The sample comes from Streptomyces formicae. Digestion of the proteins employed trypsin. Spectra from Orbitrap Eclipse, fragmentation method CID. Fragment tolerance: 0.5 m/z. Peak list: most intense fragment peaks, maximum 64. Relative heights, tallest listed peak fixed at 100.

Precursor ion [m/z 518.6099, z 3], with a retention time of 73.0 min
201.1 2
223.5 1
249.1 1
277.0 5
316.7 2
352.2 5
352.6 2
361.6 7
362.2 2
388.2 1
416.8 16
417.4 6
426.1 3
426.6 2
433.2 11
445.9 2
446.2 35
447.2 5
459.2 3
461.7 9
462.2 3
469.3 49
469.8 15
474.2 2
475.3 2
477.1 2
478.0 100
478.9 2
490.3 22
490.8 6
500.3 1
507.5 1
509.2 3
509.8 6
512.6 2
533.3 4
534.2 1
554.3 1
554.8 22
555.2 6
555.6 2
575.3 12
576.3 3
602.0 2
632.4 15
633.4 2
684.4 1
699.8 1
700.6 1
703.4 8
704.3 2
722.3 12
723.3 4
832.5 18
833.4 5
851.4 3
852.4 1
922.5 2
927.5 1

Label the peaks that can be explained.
{"y4": 446.2, "y5": 575.3, "y6": 722.3, "y6++": 361.6, "y7": 851.4, "y7++": 426.1, "y8": 922.5, "y8++": 461.7, "b2": 533.3, "b3": 632.4, "b4": 703.4, "b5": 832.5, "b5++": 416.8, "b6++": 490.3, "b7++": 554.8, "y4 isotope": 447.2, "b2 isotope": 534.2, "y5 isotope": 576.3, "b3 isotope": 633.4, "y6 isotope": 723.3, "y7 isotope": 852.4}

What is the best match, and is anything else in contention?
1. [TMTpro]-DLVAEFEPSSR, 99%

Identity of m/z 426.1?
m/z 426.1 is y7++: the last 7 residues (EFEPSSR), charge 2+.

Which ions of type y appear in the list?
y4, y5, y6, y7 and y8.

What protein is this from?
TolB protein (KY5_0227c, A0A291Q171), residues 1037 to 1047.